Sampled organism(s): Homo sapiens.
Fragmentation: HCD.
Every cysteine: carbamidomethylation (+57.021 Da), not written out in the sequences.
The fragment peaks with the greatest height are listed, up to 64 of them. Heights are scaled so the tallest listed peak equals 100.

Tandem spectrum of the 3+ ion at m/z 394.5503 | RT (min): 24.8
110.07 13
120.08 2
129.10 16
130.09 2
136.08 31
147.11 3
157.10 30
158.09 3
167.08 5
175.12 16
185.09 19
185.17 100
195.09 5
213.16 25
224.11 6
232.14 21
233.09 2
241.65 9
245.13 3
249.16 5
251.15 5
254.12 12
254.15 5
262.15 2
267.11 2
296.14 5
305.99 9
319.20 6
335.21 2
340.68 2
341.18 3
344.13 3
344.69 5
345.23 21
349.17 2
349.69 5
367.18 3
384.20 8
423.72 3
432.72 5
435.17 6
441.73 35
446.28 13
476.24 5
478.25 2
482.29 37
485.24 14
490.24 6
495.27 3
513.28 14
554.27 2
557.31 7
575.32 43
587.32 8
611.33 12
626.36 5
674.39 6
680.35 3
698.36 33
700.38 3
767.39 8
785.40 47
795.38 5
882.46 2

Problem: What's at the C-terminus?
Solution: R = arginine.

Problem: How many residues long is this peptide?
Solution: The peptide is 11 residues long.

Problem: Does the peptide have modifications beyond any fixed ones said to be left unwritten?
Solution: No reportable modification.

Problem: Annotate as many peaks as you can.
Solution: y1 +R = 175.12; y2 +G = 232.14; y3 +L = 345.23; y4 +H = 482.29; y4^2 = 241.65; y5 +E = 611.33; y6 +S = 698.36; y6^2 = 349.69; y7 +S = 785.40; y8^2 +P = 441.73; y9^2 +S = 485.24; b2 +LV = 213.16; y1-17 = 158.09; y6-18 = 680.35; y6-18^2 = 340.68; y7-18 = 767.39; y7-18^2 = 384.20; y8-18^2 = 432.72; y9-18^2 = 476.24; a2 = 185.17; internal-SP-28 = 157.10; internal-SP-18 = 167.08; internal-SP = 185.09; internal-HL = 251.15; internal-EH = 267.11; immonium H = 110.07

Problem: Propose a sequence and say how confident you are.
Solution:
  LVSPSSEHLGR - 99%

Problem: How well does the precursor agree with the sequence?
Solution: Expected m/z 394.5473; deviation +7.6 ppm.

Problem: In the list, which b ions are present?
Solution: b2.

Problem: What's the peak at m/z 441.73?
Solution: m/z: 441.73 | Ion: y8^2 | Description: the last 8 residues (PSSEHLGR), charge 2+

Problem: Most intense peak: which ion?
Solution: At m/z 185.17 the ion is a2, which denotes the first 2 residues (LV), charge 1+, minus CO.